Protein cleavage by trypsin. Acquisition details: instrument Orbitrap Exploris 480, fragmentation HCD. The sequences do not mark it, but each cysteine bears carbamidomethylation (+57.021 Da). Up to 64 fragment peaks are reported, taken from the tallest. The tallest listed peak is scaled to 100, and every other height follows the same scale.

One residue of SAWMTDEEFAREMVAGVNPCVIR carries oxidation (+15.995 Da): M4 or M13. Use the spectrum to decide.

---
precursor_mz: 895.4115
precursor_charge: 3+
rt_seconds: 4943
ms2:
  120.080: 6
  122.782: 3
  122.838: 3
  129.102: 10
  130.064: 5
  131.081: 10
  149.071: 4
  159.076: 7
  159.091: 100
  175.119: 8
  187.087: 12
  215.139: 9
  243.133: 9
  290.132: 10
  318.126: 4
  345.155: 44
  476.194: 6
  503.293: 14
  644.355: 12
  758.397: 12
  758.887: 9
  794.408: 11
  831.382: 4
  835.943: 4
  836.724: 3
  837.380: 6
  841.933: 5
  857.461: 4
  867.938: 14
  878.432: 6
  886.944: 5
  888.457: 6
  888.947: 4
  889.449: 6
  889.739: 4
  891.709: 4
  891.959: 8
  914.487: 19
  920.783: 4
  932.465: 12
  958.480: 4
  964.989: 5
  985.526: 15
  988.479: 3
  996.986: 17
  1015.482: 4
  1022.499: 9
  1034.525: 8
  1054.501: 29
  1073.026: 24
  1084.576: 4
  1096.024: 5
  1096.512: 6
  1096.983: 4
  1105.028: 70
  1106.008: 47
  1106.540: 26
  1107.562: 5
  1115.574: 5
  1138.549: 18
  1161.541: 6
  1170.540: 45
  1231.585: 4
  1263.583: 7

The modification is located at M13, i.e. SAWMTDEEFAREM[Oxidation]VAGVNPCVIR. The site that agrees with y17(2+) at 996.986, y18(2+) at 1054.501 and y19(2+) at 1105.028 is M13 and not M4.

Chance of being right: 99%
Fragment assignments: 159.09 = imm(W); 1105.03 = y19(2+); 1170.54 = y20(2+); 345.16 = b3; 1054.50 = y18(2+); 1073.03 = y19-CH4SO(2+); 914.49 = y8; 1138.55 = y20-CH4SO(2+); 996.99 = y17(2+); 985.53 = y9; 867.94 = y15(2+); 758.40 = y6; 932.47 = y16(2+); 644.36 = y5; 794.41 = y14(2+); 290.13 = int(WM-CO); 131.08 = a2; 1022.50 = y18-CH4SO(2+); 758.89 = y13(2+); 175.12 = y1; 1263.58 = y21(2+); 159.08 = b2; 1096.51 = y19-NH3(2+); 476.19 = b4; 120.08 = imm(F); 1161.54 = y20-H2O(2+); 964.99 = y17-CH4SO(2+); 1096.02 = y19-H2O(2+); 318.13 = int(WM); 1231.59 = y21-CH4SO(2+); 835.94 = y15-CH4SO(2+); 857.46 = y7; 889.74 = prec-NH3(3+); 988.48 = y17-NH3(2+)